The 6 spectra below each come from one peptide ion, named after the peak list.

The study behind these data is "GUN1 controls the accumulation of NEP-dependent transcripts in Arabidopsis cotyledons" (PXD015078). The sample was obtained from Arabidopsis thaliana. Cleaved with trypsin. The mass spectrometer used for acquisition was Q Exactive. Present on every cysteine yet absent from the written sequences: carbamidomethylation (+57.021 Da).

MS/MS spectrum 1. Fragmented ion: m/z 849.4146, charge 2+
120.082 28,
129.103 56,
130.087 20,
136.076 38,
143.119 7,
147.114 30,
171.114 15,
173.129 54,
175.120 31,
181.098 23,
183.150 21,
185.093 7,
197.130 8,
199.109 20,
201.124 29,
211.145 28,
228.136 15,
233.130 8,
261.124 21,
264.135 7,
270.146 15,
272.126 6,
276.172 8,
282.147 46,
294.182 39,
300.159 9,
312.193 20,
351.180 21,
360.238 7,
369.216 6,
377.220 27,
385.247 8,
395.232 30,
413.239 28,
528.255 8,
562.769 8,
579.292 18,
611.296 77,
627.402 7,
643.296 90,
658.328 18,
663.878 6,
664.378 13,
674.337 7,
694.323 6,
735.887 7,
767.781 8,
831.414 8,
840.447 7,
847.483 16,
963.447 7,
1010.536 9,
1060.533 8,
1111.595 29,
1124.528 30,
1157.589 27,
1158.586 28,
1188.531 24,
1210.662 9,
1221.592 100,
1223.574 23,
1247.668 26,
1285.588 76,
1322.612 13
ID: LPTTPPESM(ox)TVSM(ox)FK
Certainty: 0.99
PTMs: oxidation on M9 and oxidation on M13
Peaks accounted for: 120.082 immonium F, 129.103 y1-H2O, 130.087 y1-NH3, 147.114 y1, 183.150 a2, 211.145 b2, 276.172 y2-H2O, 282.147 int. PTT-H2O, 294.182 y2, 300.159 int. PTT, 312.193 b3, 377.220 y3-CH4SO, 385.247 a4, 395.232 b4-H2O, 413.239 b4, 528.255 y4, 611.296 y11-CH4SO(2+), 643.296 y11(2+), 1124.528 y10-CH4SO, 1188.531 y10, 1221.592 y11-CH4SO, 1285.588 y11

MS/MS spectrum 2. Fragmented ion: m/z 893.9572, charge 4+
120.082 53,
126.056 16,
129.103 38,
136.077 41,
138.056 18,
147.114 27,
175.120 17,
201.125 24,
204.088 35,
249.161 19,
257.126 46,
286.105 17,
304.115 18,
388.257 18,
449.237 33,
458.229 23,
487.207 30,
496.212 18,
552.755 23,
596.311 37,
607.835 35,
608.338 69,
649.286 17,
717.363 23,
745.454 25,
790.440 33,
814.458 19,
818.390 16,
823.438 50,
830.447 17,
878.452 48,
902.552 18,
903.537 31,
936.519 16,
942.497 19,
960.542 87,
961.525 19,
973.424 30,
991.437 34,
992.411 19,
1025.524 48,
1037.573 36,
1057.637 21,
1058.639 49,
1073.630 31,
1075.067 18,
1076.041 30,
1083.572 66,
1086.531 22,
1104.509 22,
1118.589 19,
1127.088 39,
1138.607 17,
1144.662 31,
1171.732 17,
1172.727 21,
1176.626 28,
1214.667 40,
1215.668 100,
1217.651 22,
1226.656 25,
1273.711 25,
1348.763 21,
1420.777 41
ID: NGNDYGTVTSIVVSPSVGPHENPTITINLFGSASK
Certainty: 0.90
PTMs: none
Peaks accounted for: 120.082 immonium F, 129.103 y1-H2O, 136.077 immonium Y, 147.114 y1, 449.237 y5, 596.311 y6, 823.438 y8, 936.519 y9, 992.411 b10-NH3, 1037.573 y10, 1075.067 y21-NH3(2+), 1083.572 y21(2+), 1104.509 b11-H2O, 1118.589 y22-NH3(2+), 1127.088 y22(2+), 1176.626 y23(2+), 1217.651 y24-NH3(2+), 1273.711 y25-H2O(2+), 1348.763 y13

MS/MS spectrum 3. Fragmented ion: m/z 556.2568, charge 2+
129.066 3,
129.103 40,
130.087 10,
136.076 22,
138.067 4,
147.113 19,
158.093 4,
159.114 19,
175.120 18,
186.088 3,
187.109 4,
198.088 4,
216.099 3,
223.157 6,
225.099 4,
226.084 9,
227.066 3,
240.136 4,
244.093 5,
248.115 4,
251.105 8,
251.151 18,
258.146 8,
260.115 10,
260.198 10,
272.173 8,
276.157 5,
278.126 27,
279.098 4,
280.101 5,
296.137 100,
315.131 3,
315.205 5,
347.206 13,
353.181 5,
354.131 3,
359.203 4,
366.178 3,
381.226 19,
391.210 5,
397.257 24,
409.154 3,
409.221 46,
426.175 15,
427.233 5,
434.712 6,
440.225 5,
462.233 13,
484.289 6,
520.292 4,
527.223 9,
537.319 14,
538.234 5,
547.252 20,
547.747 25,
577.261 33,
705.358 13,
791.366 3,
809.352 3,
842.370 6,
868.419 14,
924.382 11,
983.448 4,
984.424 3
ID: QDYKDDATR
Certainty: 0.99
PTMs: none
Peaks accounted for: 136.076 immonium Y, 158.093 y1-NH3, 175.120 y1, 216.099 a2, 226.084 b2-H2O, 227.066 b2-NH3, 244.093 b2, 347.206 y3, 353.181 y6(2+), 434.712 y7(2+), 462.233 y4, 547.252 p-H2O(2+), 547.747 p-NH3(2+), 577.261 y5, 705.358 y6, 868.419 y7, 983.448 y8

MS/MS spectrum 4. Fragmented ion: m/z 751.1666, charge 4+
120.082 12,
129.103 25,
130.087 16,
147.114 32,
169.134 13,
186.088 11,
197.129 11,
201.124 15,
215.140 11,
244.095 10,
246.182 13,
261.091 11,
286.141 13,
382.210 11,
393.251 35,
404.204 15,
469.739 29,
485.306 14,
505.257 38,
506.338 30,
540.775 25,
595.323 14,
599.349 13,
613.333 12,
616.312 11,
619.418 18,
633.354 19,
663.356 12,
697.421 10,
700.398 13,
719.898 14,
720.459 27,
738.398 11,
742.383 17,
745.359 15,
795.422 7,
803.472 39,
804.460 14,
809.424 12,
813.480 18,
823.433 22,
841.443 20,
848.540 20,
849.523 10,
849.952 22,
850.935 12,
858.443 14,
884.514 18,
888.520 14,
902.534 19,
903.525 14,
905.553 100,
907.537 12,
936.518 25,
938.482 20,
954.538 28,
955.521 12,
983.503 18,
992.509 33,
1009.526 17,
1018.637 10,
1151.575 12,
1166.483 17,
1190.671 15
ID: EQNKIEVIKDQIMELGDIGQTIIFVK
Certainty: 0.99
PTMs: none
Peaks accounted for: 120.082 immonium F, 129.103 y1-H2O, 130.087 y1-NH3, 147.114 y1, 186.088 int. GQ, 197.129 y3(2+), 215.140 int. TI, 244.095 int. DQ, 246.182 y2, 261.091 int. ME, 286.141 int. LGD, 393.251 y3, 506.338 y4, 595.323 b5-H2O, 613.333 b5, 619.418 y5, 663.356 b11(2+), 719.898 b12(2+), 720.459 y6, 742.383 b6, 823.433 b7-H2O, 841.443 b7, 848.540 y7, 849.952 b14(2+), 888.520 y8-NH3, 905.553 y8, 936.518 b8-H2O, 954.538 b8, 983.503 b17-H2O(2+), 992.509 b17(2+), 1018.637 y9, 1190.671 y11

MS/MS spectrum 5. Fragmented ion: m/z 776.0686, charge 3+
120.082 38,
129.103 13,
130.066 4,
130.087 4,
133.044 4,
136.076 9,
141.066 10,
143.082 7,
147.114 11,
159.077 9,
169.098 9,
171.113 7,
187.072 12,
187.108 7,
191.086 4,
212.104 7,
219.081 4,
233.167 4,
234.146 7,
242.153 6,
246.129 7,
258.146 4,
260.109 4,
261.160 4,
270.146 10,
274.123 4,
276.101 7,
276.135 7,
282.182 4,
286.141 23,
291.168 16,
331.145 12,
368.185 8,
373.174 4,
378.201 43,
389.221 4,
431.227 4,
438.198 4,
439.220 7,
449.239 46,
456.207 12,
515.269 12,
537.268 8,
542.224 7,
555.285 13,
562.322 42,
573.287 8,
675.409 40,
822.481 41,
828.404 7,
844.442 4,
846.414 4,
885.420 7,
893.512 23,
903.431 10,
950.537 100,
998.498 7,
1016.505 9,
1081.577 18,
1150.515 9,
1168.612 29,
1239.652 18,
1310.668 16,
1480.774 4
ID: ADVSTVCLGLAASMGAFLLASGSK
Certainty: 0.99
PTMs: only the fixed ones
Peaks accounted for: 120.082 immonium F, 129.103 y1-H2O, 130.087 y1-NH3, 133.044 immonium C(cam), 143.082 int. AA, 147.114 y1, 159.077 a2, 169.098 int. VS-H2O, 171.113 int. LG, 187.072 b2, 187.108 int. VS, 191.086 int. SM-CO, 219.081 int. SM, 233.167 int. FL-CO, 234.146 y2, 242.153 int. GLA, 246.129 int. CL-CO, 258.146 a3, 260.109 int. VC, 261.160 int. FL, 274.123 int. CL, 276.101 int. SMG, 276.135 int. GAF, 286.141 b3, 291.168 y3, 331.145 int. CLG, 373.174 b4, 378.201 y4, 389.221 int. GAFL, 431.227 y5-H2O, 449.239 y5, 456.207 b5-H2O, 555.285 b6-H2O, 562.322 y6, 573.287 b6, 675.409 y7, 822.481 y8, 828.404 b8-H2O, 846.414 b8, 885.420 b9-H2O, 893.512 y9, 903.431 b9, 950.537 y10, 998.498 b10-H2O, 1016.505 b10, 1081.577 y11, 1168.612 y12, 1239.652 y13, 1310.668 y14, 1480.774 y16

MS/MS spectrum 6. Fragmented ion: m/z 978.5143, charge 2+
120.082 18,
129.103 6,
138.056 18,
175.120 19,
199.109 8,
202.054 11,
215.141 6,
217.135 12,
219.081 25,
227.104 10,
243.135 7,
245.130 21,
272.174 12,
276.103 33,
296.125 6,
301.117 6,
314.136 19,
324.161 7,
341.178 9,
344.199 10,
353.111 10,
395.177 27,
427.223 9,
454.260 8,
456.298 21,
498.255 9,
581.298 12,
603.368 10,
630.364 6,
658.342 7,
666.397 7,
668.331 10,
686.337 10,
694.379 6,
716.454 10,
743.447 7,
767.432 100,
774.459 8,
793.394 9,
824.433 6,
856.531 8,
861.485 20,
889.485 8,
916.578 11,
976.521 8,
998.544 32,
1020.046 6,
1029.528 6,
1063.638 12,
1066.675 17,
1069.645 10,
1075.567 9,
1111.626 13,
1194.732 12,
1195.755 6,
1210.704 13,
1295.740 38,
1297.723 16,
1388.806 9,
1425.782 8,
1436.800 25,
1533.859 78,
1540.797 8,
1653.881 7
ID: AM(ox)GFPPEFFTVLFAIPR
Certainty: 0.99
PTMs: oxidation on M2
Peaks accounted for: 120.082 immonium F, 175.120 y1, 199.109 int. PE-CO, 217.135 int. FP-CO, 219.081 b2, 227.104 int. PE, 245.130 int. FP, 272.174 y2, 276.103 b3, 456.298 y4, 603.368 y5, 716.454 y6, 767.432 y13(2+), 916.578 y8, 1063.638 y9, 1210.704 y10, 1436.800 y12, 1533.859 y13